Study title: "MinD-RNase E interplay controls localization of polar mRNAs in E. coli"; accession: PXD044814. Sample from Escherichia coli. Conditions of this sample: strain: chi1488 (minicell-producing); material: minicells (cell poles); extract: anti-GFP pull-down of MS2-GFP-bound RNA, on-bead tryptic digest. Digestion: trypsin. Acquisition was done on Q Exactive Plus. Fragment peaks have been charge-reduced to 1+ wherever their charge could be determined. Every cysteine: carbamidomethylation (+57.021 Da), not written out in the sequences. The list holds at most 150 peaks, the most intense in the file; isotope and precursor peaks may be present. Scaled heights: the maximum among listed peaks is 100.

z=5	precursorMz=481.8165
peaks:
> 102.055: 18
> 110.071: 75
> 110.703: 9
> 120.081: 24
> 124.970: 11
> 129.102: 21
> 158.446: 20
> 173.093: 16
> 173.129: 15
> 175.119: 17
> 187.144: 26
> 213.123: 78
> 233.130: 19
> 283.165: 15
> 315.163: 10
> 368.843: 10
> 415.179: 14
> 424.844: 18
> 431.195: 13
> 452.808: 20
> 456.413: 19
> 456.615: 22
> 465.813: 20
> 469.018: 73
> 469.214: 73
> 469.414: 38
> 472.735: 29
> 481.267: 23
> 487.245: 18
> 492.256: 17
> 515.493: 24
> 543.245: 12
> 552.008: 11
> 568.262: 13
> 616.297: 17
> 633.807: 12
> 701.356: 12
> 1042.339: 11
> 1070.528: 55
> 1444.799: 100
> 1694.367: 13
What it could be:
- M[Oxidation]AEFGSCHRNEPSGSLHGLM[Oxidation]R (confidence 0.90)
Calculated mass: 2404.0471 Da
Matched intensity: 24%
Bonds covered: 5 of 20
Taxon: Escherichia coli
Precursor neutral mass: 2404.046 Da
Identified fragments:
102.055: imm(E)
110.071: imm(H)
120.081: imm(F)
175.119: y1
283.165: y5-64(2+)
315.163: y5(2+)
487.245: y9(2+)
492.256: y4
1070.528: y10